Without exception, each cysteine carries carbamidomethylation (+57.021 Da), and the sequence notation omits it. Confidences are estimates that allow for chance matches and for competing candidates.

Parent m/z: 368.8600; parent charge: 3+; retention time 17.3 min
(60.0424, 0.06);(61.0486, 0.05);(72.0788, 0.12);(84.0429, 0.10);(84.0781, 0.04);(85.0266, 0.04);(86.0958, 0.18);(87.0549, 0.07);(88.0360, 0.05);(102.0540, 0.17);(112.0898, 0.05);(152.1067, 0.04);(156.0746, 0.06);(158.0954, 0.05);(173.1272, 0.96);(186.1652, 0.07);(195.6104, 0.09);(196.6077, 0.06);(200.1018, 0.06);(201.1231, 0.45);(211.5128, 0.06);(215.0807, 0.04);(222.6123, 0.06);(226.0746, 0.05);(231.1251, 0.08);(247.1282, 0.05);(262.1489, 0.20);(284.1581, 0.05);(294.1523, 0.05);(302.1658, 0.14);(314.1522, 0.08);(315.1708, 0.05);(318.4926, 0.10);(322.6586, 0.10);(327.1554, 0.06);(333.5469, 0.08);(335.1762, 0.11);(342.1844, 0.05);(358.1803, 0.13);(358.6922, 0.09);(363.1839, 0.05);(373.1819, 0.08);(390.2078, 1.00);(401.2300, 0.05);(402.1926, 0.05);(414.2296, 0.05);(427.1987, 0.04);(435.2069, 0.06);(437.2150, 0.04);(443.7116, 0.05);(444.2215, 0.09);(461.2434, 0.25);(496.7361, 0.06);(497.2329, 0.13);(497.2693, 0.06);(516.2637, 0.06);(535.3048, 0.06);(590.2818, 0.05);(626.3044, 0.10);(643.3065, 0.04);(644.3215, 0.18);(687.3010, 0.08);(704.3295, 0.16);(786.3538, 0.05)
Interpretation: SITVNEAQSR
How sure: 99%
Mods: none | Formula: C44H77N15O18 | Monoisotopic mass: 1103.5571 Da | Share of listed intensity explained: 67% | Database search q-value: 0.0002 | Protein: Glycine-rich RNA-binding protein 7 (L484_018550, W9QGZ6)
Fragment matches: y2 at 262.1489; y3 at 390.2078; y3++ at 195.6104; y4 at 461.2434; y4++ at 231.1251; y5 at 590.2818; y6 at 704.3295; b2 at 201.1231; b3 at 302.1658; b6 at 644.3215; y3-NH3 at 373.1819; y4-NH3 at 444.2215; y4-NH3++ at 222.6123; y6-NH3 at 687.3010; b3-H2O at 284.1581; b5-H2O at 497.2693; b6-H2O at 626.3044; a2 at 173.1272; parent-NH3+++ at 363.1839; int. AQ at 200.1018; Imm-V at 72.0788; Imm-E-H2O at 84.0429; Imm-L/I at 86.0958; Imm-N at 87.0549; Imm-E at 102.0540

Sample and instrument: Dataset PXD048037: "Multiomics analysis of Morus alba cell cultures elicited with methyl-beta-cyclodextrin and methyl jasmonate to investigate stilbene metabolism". Species sampled: Morus alba. Lyophilized cells washed, phenol protein extraction, methanol/ammonium acetate precipitation, trypsin digestion, C18 cleanup; Agilent 1290 UHPLC with AdvanceBio Peptide mapping column, 3-40% ACN gradient, 6550 iFunnel Q-TOF, Auto MS/MS top 20, label-free. Sample conditions: material: suspension culture cells; extract: total protein, phenol extraction, tryptic digest. Peptides were produced with trypsin as the protease. Fragmentation: CID; instrument: 6550 iFunnel Q-TOF LC/MS.